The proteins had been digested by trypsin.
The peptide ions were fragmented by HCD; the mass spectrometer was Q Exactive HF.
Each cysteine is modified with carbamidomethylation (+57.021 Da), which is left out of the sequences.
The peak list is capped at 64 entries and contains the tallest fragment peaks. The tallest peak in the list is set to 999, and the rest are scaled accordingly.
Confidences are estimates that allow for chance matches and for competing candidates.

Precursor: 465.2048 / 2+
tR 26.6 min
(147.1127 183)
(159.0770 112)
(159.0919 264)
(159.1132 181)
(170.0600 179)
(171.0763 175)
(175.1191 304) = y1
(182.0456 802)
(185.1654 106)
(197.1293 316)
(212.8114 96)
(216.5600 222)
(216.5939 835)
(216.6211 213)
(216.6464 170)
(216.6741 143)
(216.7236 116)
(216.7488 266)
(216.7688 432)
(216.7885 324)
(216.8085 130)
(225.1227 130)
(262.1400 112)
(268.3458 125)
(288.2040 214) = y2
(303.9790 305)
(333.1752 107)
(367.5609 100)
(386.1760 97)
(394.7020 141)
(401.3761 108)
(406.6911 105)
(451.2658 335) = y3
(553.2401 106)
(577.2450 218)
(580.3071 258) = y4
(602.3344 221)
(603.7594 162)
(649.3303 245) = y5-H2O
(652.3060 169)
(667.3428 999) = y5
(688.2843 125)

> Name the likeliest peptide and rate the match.
DM(ox)SEYIR, probability 90% / DM(ox)SEYLR, probability 5%